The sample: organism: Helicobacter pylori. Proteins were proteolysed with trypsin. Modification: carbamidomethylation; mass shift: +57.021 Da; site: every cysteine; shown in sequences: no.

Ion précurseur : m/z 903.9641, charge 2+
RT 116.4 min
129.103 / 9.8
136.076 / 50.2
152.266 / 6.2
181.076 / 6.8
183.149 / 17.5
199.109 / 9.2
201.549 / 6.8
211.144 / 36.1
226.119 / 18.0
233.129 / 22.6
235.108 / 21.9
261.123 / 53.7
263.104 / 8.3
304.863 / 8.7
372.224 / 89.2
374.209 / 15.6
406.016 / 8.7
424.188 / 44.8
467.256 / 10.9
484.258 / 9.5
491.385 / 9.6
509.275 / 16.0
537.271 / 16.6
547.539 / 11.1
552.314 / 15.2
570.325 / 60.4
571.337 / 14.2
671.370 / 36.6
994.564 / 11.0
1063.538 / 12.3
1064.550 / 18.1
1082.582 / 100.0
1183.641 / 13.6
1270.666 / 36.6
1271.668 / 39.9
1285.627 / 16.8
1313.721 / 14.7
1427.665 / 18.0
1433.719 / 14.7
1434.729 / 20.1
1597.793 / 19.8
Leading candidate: IPYYSTPNSITPTPQK
Probability: 99%
Calculated monoisotopic mass: 1805.9200 Da
Mass error: -3.5 ppm
Matched intensity: 77%
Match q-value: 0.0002
Order not fixed by the main ion series: I1-P2, P7-I10, P12-T13, P14-K16
Interpreted peaks: y3+ = 372.224, y5+ = 570.325, y6+ = 671.370, y10+ = 1082.582, y11+ = 1183.641, y12+ = 1270.666, y13+ = 1433.719, b2+ = 211.144, b3+ = 374.209, b4+ = 537.271, y1-H2O+ = 129.103, y5-H2O+ = 552.314, y9-H2O++ = 484.258, a2+ = 183.149, a4+ = 509.275, int. TP = 199.109, int. PQ = 226.119, int. PY-CO = 233.129, int. PY = 261.123, int. PYY = 424.188, imm Y = 136.076, y12+ isotope = 1271.668, y13+ isotope = 1434.729